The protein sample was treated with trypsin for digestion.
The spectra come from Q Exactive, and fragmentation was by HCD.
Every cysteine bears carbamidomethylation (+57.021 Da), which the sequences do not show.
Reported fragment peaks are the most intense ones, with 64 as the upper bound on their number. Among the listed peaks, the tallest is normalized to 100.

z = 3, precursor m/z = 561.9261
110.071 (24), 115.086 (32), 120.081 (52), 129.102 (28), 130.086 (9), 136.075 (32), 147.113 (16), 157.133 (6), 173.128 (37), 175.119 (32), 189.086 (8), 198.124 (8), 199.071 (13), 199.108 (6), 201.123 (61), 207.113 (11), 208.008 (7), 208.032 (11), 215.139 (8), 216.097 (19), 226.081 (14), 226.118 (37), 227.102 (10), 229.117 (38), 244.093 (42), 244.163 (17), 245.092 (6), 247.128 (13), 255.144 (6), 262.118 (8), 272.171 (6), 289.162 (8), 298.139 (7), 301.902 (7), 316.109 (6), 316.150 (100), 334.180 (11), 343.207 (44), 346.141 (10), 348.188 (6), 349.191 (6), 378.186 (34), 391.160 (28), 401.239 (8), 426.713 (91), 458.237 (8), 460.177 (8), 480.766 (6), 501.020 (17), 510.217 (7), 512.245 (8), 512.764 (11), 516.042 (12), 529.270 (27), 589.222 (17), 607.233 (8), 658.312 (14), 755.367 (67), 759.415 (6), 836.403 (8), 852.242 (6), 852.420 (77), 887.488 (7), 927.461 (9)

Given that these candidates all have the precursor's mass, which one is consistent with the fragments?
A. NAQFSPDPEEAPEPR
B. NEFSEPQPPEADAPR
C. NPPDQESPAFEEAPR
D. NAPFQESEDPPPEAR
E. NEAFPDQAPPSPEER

It's B: NEFSEPQPPEADAPR.

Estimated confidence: 99%
Peak annotations: 120.08 is F immonium, 175.12 is y1, 198.12 is int(PQ-CO), 199.11 is int(EP-CO), 216.10 is a2, 226.08 is b2-H2O, 226.12 is int(PQ), 227.10 is int(EP), 244.09 is b2, 255.14 is y2-NH3, 272.17 is y2, 298.14 is int(PEA), 343.21 is y3, 378.19 is y7++, 391.16 is b3, 426.71 is y8++, 458.24 is y4, 460.18 is b4-H2O, 510.22 is int(PPEAD), 512.25 is y5-NH3, 529.27 is y5, 589.22 is b5-H2O, 607.23 is b5, 658.31 is y6, 755.37 is y7, 852.42 is y8